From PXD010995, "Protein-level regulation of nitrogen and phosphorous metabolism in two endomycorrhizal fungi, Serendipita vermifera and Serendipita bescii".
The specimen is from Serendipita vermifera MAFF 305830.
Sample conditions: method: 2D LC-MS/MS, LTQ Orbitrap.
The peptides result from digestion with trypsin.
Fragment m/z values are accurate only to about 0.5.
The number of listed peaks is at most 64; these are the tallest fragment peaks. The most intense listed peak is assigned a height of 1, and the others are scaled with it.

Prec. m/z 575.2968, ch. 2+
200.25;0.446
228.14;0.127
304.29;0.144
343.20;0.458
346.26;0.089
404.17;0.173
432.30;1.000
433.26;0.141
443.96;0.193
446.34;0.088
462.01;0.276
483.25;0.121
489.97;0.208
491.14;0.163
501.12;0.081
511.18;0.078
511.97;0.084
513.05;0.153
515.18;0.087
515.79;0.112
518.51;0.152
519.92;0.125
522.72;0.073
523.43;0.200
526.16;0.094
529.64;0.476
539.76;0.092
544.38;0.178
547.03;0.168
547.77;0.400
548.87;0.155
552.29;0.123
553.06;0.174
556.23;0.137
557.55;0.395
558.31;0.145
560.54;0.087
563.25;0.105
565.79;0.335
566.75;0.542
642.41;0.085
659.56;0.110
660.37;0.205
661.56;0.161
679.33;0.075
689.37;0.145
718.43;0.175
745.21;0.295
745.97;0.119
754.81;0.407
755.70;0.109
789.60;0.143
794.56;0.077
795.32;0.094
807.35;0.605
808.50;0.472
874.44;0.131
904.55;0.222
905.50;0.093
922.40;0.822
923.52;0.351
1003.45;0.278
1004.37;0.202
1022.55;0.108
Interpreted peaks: 200.25 (a2) | 228.14 (b2) | 343.20 (b3) | 432.30 (y3) | 433.26 (y3 isotope) | 462.01 (y7^2+) | 518.51 (y8^2+) | 566.75 (parent-H2O^2+) | 660.37 (y5) | 718.43 (b6) | 807.35 (y6) | 874.44 (b7) | 922.40 (y7) | 923.52 (y7 isotope) | 1003.45 (b8) | 1004.37 (b8 isotope)
Candidate: [Carbamidomethyl]-GLDFIDREK (80%)